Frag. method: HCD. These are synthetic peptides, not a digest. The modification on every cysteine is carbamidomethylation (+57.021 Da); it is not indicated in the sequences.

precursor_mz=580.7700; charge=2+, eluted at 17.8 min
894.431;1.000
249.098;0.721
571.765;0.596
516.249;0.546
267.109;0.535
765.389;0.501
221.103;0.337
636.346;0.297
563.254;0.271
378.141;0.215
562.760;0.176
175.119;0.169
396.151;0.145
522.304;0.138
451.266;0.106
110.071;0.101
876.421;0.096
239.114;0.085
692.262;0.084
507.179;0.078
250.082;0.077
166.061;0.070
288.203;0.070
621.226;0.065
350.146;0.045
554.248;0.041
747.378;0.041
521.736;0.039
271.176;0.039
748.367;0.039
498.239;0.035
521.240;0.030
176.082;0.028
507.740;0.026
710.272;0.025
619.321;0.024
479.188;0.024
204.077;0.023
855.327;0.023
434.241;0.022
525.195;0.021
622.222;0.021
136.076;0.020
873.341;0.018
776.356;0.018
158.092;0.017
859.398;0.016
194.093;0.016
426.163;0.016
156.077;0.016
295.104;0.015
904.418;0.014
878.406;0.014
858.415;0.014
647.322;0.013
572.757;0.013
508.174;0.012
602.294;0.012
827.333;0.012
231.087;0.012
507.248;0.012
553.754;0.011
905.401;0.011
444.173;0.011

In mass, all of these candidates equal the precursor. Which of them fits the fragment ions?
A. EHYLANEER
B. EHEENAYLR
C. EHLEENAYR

(B)

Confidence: 99%
Peak annotations: 175.119 = y1, 288.203 = y2, 451.266 = y3, 522.304 = y4, 636.346 = y5, 765.389 = y6, 894.431 = y7, 516.249 = y8++, 267.109 = b2, 396.151 = b3, 525.195 = b4, 710.272 = b6, 873.341 = b7, 158.092 = y1-NH3, 271.176 = y2-NH3, 434.241 = y3-NH3, 619.321 = y5-NH3, 747.378 = y6-H2O, 748.367 = y6-NH3, 876.421 = y7-H2O, 507.248 = y8-H2O++, 507.740 = y8-NH3++, 249.098 = b2-H2O, 378.141 = b3-H2O, 507.179 = b4-H2O, 621.226 = b5-H2O, 692.262 = b6-H2O, 855.327 = b7-H2O, 239.114 = a2, 571.765 = prec-H2O++, 444.173 = internal-EENA, 110.071 = imm(H), 136.076 = imm(Y)